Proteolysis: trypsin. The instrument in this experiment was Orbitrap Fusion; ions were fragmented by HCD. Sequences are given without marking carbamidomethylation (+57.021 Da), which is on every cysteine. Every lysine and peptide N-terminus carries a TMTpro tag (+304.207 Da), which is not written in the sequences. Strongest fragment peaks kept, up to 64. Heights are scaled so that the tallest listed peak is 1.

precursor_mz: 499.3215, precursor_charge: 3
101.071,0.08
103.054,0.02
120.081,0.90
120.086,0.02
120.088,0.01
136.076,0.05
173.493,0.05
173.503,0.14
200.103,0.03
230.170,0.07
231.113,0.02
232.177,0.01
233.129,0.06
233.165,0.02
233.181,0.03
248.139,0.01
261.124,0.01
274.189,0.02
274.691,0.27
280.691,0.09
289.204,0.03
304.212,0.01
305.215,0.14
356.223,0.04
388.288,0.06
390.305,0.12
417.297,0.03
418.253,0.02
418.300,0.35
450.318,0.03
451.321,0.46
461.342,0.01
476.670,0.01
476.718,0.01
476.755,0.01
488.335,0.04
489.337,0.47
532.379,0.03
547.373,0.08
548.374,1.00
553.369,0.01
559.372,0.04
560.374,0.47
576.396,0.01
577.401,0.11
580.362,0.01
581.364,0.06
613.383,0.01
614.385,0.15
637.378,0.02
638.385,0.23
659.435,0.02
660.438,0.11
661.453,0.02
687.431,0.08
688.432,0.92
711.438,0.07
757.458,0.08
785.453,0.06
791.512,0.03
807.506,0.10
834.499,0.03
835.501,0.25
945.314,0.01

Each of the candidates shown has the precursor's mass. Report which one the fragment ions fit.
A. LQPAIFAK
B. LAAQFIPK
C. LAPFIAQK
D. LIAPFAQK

B, sequence LAAQFIPK. The counts of b and y ions that match are 2 for A, 9 for B, 3 for C and 2 for D.

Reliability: 99%
Peaks accounted for: immonium Q 101.071, immonium F 120.081, internal AQ 200.103, y2++ 274.691, intact tag 305.215, a1 390.305, b1 418.300, y1 451.321, a2 461.342, b2 489.337, a3 532.379, y2 548.374, b3 560.374, a4 660.438, y3 661.453, b4 688.432, a5 807.506, b5 835.501